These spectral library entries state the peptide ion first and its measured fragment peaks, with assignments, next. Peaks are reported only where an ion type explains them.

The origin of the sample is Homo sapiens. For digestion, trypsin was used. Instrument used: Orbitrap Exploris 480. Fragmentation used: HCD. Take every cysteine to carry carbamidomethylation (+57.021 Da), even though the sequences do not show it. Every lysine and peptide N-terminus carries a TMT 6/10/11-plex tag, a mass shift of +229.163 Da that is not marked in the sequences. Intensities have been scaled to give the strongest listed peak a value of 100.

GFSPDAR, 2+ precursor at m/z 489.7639
112.087 / 4% (Imm-R-NH3)
120.081 / 2% (Imm-F)
158.092 / 12% (y1-NH3)
175.119 / 25% (y1)
185.093 / 2% (SP internal)
213.087 / 5% (PD internal)
229.129 / 10% (y2-NH3)
230.170 / 30% (cleaved tag)
246.156 / 100% (y2)
284.126 / 2% (PDA internal)
287.191 / 8% (b1)
406.264 / 7% (a2)
434.261 / 11% (b2)
441.212 / 5% (y4-NH3)
493.295 / 6% (a3)
503.282 / 2% (b3-H2O)
521.292 / 26% (b3)
545.268 / 2% (y5)
733.371 / 40% (b5)
Chance of being right: 85%

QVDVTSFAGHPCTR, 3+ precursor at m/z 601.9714
110.071 / 100% (Imm-H)
120.081 / 59% (Imm-F)
133.042 / 16% (Imm-C(cam))
175.119 / 13% (y1)
230.170 / 51% (cleaved tag)
258.091 / 7% (PC internal)
358.229 / 16% (b1)
457.297 / 12% (b2)
516.223 / 10% (y4-NH3)
533.250 / 47% (y4)
572.325 / 60% (b3)
727.335 / 12% (y6)
772.441 / 6% (b5)
798.373 / 7% (y7)
841.462 / 11% (b6-H2O)
842.463 / 11% (b6-H2O 13C)
859.475 / 11% (b6)
Chance of being right: 99%